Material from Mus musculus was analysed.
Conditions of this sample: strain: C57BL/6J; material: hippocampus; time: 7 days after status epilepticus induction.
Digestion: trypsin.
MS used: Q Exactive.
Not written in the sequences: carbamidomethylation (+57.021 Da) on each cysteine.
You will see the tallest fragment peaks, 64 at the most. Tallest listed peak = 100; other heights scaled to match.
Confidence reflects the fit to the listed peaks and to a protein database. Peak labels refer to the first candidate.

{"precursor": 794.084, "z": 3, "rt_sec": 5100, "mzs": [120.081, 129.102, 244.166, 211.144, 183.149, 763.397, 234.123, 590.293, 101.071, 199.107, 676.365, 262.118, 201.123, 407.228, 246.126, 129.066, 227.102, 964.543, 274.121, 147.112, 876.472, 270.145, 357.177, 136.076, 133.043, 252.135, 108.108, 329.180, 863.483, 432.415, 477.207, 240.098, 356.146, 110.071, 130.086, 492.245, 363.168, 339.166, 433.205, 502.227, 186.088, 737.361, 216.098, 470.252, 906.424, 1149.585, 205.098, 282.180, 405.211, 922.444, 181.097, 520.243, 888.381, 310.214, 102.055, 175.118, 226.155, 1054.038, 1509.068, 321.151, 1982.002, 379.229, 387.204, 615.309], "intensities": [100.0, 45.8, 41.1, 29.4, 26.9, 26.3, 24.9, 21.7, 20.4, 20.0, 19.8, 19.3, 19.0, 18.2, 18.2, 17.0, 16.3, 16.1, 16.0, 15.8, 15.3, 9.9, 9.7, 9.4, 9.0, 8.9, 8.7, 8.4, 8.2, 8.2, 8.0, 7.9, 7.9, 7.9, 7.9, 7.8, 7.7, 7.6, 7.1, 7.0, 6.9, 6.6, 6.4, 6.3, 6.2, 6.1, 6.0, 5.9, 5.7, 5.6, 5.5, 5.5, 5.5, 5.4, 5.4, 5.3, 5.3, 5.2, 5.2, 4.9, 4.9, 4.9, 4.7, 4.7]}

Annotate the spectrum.
ion	m/z
imm F	120.081
y1-H2O	129.102
y2	244.166
internal PL	211.144
internal PL-CO	183.149
y7	763.397
a2	234.123
b5	590.293
imm Q	101.071
internal PT	199.107
y6	676.365
b2	262.118
internal LS	201.123
y3	407.228
internal CL-CO	246.126
internal CL	274.121
y1	147.112
internal PTA	270.145
internal SPTA	357.177
imm Y	136.076
imm C(cam)	133.043
internal PTA-H2O	252.135
internal TNL	329.180
b4	477.207
y1-NH3	130.086
b3	363.168
internal PTAY	433.205
internal GQ	186.088
b6	737.361
internal TN	216.098
y10	1149.585
internal FG	205.098
b8	922.444
internal PT-H2O	181.097
internal PLV	310.214
y2-H2O	226.155
internal CLL	387.204

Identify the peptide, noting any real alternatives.
NFTNLFGQPLVCLLSPTAYPK 99%

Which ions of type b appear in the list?
b2, b3, b4, b5, b6 and b8.

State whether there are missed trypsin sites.
None.

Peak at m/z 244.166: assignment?
m/z 244.166 represents y2, namely the last 2 residues (PK), charge 1+.